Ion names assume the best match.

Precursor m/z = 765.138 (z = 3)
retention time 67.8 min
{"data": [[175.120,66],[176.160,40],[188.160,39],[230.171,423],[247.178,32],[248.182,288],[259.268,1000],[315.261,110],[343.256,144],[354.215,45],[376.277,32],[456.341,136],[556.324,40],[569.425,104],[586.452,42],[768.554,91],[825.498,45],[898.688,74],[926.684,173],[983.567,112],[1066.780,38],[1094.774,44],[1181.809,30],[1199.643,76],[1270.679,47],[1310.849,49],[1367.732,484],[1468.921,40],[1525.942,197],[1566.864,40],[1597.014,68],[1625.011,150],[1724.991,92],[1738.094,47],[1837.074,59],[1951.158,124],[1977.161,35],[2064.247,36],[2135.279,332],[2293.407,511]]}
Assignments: 175.120 y1 +R, 556.324 y6, 825.498 y9 +GVI, 983.567 y11 +GT, 1199.643 y13 +SE, 1270.679 y14 +A, 1367.732 y15 +P, 1724.991 y16 +K[TMT6plex], 1951.158 y18 +LL, 343.256 b1 +[TMT6plex]-I, 456.341 b2 +L, 569.425 b3 +L, 926.684 b4 +K[TMT6plex], 1094.774 b6 +PA, 1181.809 b7 +S, 1310.849 b8 +E, 1468.921 b10 +GT, 1525.942 b11 +G, 1625.011 b12 +V, 1738.094 b13 +I, 354.215 y3-17, 315.261 a1, 898.688 a4, 1066.780 a6, 1597.014 a12, 2293.407 prec, 230.171 whole tag
Candidates:
1) [TMT6plex]-ILLK[TMT6plex]PASEGTGVIAGGPVR | very strong
Modified residues: a TMT 6/10/11-plex tag on the N-terminus and a TMT 6/10/11-plex tag on K4
Chemical formula: C98[13C]8H183N25[15N]2O28
Calculated mass: 2292.3935 Da
Intensity explained: 63%
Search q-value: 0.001
Measured neutral mass: 2292.392 Da
Peptide ends: one end was not made by the enzyme

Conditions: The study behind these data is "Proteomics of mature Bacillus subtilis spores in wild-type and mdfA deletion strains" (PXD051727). Biological source: Bacillus subtilis PY79. The sample: strain: PY79; material: mature spores; extract: high pH reversed-phase peptide fraction; fraction: 8. Enzyme used for proteolysis: trypsin. The measurements were made on Orbitrap Fusion.